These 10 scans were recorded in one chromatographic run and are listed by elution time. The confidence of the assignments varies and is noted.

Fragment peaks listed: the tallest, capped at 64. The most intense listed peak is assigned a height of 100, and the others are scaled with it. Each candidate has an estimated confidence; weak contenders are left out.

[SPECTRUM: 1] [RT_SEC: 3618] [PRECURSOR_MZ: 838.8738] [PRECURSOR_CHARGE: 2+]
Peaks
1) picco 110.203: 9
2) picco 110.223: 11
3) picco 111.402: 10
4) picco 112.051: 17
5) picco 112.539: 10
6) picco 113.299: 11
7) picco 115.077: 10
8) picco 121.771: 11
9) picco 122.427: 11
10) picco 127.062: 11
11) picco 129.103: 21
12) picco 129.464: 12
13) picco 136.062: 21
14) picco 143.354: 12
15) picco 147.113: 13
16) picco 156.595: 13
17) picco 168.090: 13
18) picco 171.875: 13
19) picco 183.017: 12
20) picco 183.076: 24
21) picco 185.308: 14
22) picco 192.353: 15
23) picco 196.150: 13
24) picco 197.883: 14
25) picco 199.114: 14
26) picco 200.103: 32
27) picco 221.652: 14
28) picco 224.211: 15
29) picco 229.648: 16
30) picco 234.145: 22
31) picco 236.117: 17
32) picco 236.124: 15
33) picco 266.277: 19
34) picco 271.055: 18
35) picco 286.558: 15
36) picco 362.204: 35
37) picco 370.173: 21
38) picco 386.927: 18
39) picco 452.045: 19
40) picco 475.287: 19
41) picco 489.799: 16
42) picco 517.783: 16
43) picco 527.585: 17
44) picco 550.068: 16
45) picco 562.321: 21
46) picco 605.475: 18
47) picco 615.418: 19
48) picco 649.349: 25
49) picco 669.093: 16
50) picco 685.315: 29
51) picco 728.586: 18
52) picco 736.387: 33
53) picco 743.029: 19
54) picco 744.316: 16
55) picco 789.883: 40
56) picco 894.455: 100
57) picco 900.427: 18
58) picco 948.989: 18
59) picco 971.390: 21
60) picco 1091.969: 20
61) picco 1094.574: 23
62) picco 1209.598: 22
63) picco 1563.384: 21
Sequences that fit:
  AQS(+79.97)TDSLGTSSSLQSK [very likely]
  AQST(+79.97)DSLGTSSSLQSK [long shot]
Marked peaks for the first candidate: {"129.103": "y1-H2O", "147.113": "y1", "183.076": "b2-NH3", "200.103": "b2", "234.145": "y2", "362.204": "y3", "370.173": "b4-H3PO4", "475.287": "y4", "562.321": "y5", "649.349": "y6", "685.315": "b7-H3PO4", "736.387": "y7", "789.883": "p-H3PO4++", "894.455": "y9", "1094.574": "y11", "1209.598": "y12"}

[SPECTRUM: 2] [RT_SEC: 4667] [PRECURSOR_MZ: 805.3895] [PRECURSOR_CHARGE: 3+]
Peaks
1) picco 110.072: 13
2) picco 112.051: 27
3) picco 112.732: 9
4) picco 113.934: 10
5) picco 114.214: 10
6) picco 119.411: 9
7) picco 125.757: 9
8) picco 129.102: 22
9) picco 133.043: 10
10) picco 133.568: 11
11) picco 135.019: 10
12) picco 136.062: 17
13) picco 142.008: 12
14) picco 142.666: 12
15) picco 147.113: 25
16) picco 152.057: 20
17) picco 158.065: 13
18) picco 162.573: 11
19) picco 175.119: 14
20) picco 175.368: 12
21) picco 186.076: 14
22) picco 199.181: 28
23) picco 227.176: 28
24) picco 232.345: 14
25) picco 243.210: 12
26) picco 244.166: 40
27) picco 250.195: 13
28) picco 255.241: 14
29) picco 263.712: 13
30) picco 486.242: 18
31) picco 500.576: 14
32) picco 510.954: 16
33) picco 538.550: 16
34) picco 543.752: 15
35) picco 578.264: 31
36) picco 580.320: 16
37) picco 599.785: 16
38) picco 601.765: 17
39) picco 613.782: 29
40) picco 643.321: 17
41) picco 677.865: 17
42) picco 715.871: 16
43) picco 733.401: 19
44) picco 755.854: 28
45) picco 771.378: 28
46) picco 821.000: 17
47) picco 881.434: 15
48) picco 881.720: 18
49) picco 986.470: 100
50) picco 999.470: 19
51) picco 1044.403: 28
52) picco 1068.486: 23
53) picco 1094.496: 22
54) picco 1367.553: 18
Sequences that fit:
  IIVNSHS(+79.97)PASSAAISQQDFHPK [likely]
  IIVNS(+79.97)HSPASSAAISQQDFHPK [long shot]
Marked peaks for the first candidate: {"110.072": "Imm-H", "129.102": "y1-H2O", "147.113": "y1", "199.181": "a2", "227.176": "b2", "244.166": "y2", "543.752": "b10++", "578.264": "b11-H2O++", "613.782": "b12-H2O++", "643.321": "y5", "733.401": "b7-H3PO4", "771.378": "y6", "881.434": "y7-H2O", "986.470": "y8", "999.470": "b9", "1068.486": "b10-H2O", "1094.496": "y20++"}

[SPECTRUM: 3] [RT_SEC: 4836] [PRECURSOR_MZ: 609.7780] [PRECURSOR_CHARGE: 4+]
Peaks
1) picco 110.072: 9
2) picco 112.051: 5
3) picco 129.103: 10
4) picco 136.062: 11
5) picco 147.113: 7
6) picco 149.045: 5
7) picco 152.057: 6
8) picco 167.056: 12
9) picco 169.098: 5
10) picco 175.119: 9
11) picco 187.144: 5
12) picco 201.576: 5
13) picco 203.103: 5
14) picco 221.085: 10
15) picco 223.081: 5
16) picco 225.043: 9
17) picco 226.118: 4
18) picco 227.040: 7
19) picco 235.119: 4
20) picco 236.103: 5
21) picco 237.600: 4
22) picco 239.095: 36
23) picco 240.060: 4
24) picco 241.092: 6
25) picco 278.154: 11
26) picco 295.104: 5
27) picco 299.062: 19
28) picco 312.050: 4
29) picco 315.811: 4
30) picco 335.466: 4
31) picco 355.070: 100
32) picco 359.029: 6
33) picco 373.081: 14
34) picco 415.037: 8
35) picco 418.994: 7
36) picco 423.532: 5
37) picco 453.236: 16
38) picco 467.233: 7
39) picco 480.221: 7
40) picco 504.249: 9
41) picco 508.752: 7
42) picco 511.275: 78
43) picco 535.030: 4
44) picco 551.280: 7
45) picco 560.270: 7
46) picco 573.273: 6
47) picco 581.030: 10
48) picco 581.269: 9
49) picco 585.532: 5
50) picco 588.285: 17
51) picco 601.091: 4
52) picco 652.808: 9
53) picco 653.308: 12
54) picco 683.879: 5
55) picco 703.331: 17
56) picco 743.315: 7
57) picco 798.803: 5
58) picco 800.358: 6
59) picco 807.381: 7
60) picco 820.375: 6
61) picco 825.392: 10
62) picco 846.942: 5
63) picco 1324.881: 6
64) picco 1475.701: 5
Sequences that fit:
  APHWTS(+79.97)ASLTEAAAHPHSPEMK [toss-up]
  APHWTSAS(+79.97)LTEAAAHPHSPEMK [long shot]
  APHWT(+79.97)SASLTEAAAHPHSPEMK [long shot]
Marked peaks for the first candidate: {"110.072": "Imm-H", "129.103": "y1-H2O", "147.113": "y1", "169.098": "b2", "278.154": "y2", "467.233": "b9-H3PO4++", "504.249": "y4", "573.273": "y5-H2O", "588.285": "y11++", "652.808": "y12++", "653.308": "y12++ 13C", "703.331": "y13++", "807.381": "y7-H2O", "820.375": "b8-H3PO4", "825.392": "y7"}

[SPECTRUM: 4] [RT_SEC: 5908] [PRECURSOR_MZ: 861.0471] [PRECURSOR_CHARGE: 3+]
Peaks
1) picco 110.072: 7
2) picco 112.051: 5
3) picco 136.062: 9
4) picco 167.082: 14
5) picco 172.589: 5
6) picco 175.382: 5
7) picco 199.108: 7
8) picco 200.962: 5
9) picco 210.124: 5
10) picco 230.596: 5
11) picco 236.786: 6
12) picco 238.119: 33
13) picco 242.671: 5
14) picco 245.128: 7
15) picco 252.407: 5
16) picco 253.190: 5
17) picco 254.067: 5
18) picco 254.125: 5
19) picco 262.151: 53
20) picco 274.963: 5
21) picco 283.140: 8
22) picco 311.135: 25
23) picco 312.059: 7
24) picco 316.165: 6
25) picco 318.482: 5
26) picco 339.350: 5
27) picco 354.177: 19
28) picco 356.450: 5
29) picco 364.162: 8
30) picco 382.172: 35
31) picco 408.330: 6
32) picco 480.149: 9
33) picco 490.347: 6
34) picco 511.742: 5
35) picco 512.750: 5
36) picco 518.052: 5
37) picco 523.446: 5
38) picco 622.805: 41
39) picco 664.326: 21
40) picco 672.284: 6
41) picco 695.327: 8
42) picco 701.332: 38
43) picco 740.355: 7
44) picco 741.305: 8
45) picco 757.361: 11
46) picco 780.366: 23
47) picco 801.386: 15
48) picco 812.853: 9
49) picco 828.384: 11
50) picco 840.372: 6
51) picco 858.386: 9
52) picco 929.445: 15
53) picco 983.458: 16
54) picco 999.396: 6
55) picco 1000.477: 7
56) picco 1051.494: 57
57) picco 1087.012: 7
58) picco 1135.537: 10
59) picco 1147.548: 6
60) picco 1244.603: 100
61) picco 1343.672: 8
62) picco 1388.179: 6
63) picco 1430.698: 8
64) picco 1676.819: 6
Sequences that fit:
  SGS(+79.97)PAPETTNESVPFAQHSSLDSR [likely]
  S(+79.97)GSPAPETTNESVPFAQHSSLDSR [long shot]
Marked peaks for the first candidate: {"110.072": "Imm-H", "245.128": "PF internal", "262.151": "y2", "311.135": "b4-H3PO4", "312.059": "b3", "316.165": "PFA internal", "382.172": "b5-H3PO4", "480.149": "b5", "622.805": "y11++", "664.326": "y6", "672.284": "PETTNE internal", "757.361": "y21+++", "801.386": "y7", "828.384": "p-H3PO4+++", "929.445": "y8", "983.458": "y9-NH3", "1000.477": "y9", "1051.494": "y19++", "1087.012": "y20++", "1135.537": "y21++", "1147.548": "y10", "1244.603": "y11", "1343.672": "y12", "1430.698": "y13"}

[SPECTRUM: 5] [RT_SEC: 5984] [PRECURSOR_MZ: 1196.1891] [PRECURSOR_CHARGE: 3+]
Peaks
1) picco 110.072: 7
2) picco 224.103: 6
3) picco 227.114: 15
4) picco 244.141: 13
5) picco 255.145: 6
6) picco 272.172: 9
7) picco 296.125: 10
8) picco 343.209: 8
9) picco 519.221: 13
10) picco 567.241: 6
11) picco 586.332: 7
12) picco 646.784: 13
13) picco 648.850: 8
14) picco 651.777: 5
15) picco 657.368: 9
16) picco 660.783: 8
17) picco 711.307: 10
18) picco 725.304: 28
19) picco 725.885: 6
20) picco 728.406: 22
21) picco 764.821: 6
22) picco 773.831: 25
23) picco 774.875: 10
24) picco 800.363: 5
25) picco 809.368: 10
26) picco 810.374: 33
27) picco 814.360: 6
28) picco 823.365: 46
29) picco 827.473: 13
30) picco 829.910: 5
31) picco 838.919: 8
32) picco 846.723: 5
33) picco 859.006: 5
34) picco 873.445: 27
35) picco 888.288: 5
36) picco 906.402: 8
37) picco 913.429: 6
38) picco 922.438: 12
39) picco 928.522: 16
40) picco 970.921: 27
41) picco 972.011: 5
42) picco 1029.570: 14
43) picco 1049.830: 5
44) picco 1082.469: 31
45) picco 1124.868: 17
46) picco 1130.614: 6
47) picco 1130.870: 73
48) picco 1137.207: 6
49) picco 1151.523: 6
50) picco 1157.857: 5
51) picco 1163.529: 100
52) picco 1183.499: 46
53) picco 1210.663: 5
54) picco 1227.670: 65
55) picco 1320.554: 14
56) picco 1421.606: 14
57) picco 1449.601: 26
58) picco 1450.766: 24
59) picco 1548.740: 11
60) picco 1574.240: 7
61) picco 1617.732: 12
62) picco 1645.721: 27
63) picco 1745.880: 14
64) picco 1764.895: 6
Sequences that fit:
  SRPPEQDGSGGDHEPVPS(+79.97)EPGS(+79.97)PTTTVAATAAAPR [near certain]
Marked peaks: {"110.072": "Imm-H", "227.114": "b2-NH3", "244.141": "b2", "255.145": "y2-NH3", "272.172": "y2", "343.209": "y3", "567.241": "PPEQD internal", "586.332": "y6", "648.850": "y14-H3PO4++", "651.777": "b13-H2O++", "657.368": "y7", "660.783": "b13++", "725.304": "b14++", "725.885": "y16-H3PO4++", "728.406": "y8", "764.821": "b15-H2O++", "773.831": "b15++", "774.875": "y16++", "810.374": "b7", "814.360": "b16-H2O++", "823.365": "b16++", "827.473": "y9", "906.402": "b18-H3PO4++", "922.438": "y19-H3PO4++", "928.522": "y10", "970.921": "b19-H3PO4++", "1029.570": "y11", "1130.614": "y12", "1163.529": "p-H3PO4+++", "1183.499": "b12", "1227.670": "y13", "1320.554": "b13", "1421.606": "a14", "1449.601": "b14", "1450.766": "y16-H3PO4", "1548.740": "y16", "1617.732": "a16", "1645.721": "b16"}

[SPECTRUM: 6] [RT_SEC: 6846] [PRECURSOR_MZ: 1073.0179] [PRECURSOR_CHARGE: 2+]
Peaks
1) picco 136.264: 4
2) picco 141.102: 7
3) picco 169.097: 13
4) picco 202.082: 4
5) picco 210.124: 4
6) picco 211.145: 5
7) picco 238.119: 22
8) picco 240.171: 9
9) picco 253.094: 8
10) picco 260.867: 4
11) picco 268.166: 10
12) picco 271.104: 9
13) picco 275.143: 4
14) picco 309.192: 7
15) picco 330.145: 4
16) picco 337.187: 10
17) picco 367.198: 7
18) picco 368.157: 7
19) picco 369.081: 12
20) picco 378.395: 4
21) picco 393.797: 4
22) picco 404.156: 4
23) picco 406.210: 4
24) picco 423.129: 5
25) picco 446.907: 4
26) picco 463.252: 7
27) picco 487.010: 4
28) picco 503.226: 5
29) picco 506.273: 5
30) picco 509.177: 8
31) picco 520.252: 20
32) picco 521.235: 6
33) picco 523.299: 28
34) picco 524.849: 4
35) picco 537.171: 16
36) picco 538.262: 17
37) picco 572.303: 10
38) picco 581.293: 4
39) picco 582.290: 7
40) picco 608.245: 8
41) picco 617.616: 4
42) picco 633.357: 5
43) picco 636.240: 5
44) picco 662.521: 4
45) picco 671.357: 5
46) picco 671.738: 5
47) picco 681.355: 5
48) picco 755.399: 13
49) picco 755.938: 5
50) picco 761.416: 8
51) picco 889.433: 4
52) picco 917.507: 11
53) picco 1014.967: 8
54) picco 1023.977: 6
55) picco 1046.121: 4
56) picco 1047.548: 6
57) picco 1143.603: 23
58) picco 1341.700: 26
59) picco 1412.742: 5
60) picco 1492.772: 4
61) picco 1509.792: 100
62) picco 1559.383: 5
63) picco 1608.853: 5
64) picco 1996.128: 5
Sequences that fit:
  NSS(+79.97)PAVPAPTPEGVQAVNTTK [near certain]
Marked peaks: {"141.102": "PA-CO internal", "169.097": "PA internal", "202.082": "b2", "268.166": "PAV internal", "271.104": "b3-H3PO4", "367.198": "PAPT internal", "368.157": "b4-H3PO4", "369.081": "b3", "423.129": "SS(+79.97)PA internal", "463.252": "y4", "509.177": "a5", "537.171": "b5", "538.262": "b6-H3PO4", "572.303": "y11++", "581.293": "PTPEGV internal", "582.290": "PEGVQA internal", "608.245": "a6", "633.357": "y6", "636.240": "b6", "671.357": "y13++", "755.399": "y15++", "761.416": "y7", "917.507": "y9", "1143.603": "y11", "1341.700": "y13", "1412.742": "y14", "1492.772": "y15-NH3", "1509.792": "y15", "1608.853": "y16"}

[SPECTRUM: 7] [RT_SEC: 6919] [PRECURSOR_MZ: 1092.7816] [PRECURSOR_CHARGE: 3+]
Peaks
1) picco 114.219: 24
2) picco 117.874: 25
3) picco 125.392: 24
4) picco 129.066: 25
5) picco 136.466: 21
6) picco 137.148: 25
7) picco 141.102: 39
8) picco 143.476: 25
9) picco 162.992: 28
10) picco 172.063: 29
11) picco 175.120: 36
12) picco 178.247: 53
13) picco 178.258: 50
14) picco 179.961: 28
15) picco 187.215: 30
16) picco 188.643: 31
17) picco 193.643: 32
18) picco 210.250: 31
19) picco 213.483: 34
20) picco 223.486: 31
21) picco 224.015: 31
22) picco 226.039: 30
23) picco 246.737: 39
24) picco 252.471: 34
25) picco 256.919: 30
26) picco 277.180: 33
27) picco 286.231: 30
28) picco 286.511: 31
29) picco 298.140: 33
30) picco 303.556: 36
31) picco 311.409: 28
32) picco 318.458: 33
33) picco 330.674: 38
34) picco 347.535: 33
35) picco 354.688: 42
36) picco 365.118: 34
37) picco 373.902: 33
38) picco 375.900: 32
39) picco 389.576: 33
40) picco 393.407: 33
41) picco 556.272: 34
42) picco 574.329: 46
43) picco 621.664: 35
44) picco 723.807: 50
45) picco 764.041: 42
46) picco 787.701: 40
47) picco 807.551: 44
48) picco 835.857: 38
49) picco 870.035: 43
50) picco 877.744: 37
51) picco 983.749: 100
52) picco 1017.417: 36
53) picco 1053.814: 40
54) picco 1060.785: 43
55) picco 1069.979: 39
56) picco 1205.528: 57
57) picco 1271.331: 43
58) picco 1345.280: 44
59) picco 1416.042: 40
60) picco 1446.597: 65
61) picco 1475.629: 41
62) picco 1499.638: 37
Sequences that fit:
  GATPAEDDEDKDIDLFGS(+79.97)DEEEEDKEAAR [toss-up]
Marked peaks: {"129.066": "b2", "175.120": "y1", "574.329": "y5", "723.807": "y13-H3PO4++", "1205.528": "y10", "1416.042": "b25++", "1446.597": "y13-H3PO4"}

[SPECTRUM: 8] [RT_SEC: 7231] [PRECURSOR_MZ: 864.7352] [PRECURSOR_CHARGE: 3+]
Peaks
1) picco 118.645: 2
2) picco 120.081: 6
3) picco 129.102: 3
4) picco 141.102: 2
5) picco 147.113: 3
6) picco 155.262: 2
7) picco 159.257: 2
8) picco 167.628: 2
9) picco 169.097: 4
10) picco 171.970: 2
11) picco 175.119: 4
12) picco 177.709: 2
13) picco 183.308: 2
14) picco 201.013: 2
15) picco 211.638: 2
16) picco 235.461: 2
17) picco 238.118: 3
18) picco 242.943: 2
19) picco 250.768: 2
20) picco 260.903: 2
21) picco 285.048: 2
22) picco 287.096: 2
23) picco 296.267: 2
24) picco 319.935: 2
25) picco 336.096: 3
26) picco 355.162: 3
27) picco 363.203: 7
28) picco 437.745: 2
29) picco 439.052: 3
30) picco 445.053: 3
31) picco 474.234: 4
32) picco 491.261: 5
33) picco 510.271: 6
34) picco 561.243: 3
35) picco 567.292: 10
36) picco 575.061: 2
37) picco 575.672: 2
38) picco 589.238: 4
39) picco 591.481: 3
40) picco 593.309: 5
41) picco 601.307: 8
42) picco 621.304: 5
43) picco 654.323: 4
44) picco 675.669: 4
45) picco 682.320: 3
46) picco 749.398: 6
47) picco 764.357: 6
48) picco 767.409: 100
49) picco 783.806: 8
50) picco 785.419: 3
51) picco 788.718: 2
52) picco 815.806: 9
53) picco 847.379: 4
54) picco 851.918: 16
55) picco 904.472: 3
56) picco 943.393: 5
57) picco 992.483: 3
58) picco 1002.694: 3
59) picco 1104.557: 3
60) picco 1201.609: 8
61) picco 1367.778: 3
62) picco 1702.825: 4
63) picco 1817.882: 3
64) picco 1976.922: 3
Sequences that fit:
  DSVPAS(+79.97)PGVPAADFPAETEQSKPSK [toss-up]
  DS(+79.97)VPASPGVPAADFPAETEQSKPSK [long shot]
Marked peaks for the first candidate: {"120.081": "Imm-F", "129.102": "y1-H2O", "147.113": "y1", "601.307": "y11++", "764.357": "y22+++", "785.419": "y7-H2O", "851.918": "y16++", "904.472": "y8", "1104.557": "y10", "1201.609": "y11", "1702.825": "y16"}

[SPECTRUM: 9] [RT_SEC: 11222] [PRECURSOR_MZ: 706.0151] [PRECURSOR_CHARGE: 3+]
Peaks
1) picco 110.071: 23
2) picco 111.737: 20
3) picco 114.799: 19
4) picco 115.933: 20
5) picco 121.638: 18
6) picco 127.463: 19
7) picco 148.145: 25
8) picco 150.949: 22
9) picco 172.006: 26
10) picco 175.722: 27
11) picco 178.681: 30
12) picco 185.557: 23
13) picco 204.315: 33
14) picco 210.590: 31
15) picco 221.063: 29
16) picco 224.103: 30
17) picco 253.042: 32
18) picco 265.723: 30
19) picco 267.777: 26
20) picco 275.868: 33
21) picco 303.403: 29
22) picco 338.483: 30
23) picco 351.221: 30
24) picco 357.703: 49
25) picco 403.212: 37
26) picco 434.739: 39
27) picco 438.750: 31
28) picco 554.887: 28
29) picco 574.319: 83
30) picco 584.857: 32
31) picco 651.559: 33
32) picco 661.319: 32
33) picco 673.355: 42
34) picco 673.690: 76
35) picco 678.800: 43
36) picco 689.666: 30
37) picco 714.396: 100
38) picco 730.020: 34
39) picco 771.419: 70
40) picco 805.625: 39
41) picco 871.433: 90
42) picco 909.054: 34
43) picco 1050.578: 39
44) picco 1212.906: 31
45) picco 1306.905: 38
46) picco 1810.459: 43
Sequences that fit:
  KDEWGLAAPIS(+79.97)PGPLTPMR [very likely]
Marked peaks: {"357.703": "y6++", "403.212": "y3", "434.739": "y8++", "574.319": "y11-H3PO4++", "673.355": "p-H3PO4+++", "673.690": "p-H3PO4+++ 13C", "714.396": "y6", "771.419": "y7", "871.433": "b8", "1050.578": "y10-H3PO4"}

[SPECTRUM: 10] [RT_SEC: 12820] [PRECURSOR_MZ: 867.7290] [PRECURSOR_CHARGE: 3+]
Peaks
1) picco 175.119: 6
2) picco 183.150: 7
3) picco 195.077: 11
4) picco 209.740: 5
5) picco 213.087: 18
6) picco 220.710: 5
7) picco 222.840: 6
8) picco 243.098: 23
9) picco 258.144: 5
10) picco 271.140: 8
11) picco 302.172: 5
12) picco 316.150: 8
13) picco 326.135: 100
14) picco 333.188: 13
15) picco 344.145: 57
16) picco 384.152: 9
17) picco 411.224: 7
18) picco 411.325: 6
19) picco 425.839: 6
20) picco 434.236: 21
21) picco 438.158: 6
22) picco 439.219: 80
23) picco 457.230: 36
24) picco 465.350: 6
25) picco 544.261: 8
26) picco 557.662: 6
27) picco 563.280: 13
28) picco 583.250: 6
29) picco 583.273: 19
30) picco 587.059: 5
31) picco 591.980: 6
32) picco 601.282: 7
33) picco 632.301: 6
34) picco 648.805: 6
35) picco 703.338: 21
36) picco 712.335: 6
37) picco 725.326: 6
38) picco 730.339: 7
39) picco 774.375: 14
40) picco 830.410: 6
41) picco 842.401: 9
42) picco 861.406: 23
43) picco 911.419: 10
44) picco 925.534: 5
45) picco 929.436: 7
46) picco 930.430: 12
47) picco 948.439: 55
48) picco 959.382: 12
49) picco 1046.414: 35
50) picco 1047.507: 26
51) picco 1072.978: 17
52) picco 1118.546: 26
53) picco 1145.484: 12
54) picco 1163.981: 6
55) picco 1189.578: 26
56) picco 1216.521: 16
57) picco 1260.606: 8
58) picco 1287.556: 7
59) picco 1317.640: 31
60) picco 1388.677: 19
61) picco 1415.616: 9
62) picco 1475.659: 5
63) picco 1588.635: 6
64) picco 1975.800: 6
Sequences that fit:
  (+42.01)-AETLSGLGDASAAGAAAVSSAAS(+79.97)ETGTR [near certain]
Marked peaks: {"175.119": "y1", "243.098": "b2", "258.144": "LSG internal", "271.140": "AAGA internal", "302.172": "TLS internal", "316.150": "a3", "326.135": "b3-H2O", "333.188": "y3", "344.145": "b3", "434.236": "y4", "439.219": "b4-H2O", "457.230": "b4", "544.261": "b5", "563.280": "y5", "583.273": "b6-H2O", "601.282": "b6", "632.301": "y6-H3PO4", "703.338": "y7-H3PO4", "774.375": "y8-H3PO4", "861.406": "y9-H3PO4", "948.439": "y10-H3PO4", "959.382": "y9", "1046.414": "y10", "1047.507": "y11-H3PO4", "1072.978": "y24++", "1118.546": "y12-H3PO4", "1145.484": "y11", "1189.578": "y13-H3PO4", "1216.521": "y12", "1287.556": "y13", "1317.640": "y15-H3PO4", "1388.677": "y16-H3PO4", "1415.616": "y15"}

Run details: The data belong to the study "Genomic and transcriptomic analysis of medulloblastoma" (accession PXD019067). The sample analysed here came from Mus musculus. Sample details: material: cerebellar neural progenitor cells (primary culture); extract: phosphopeptides. The protease used was trypsin. Acquired on LTQ Orbitrap Elite.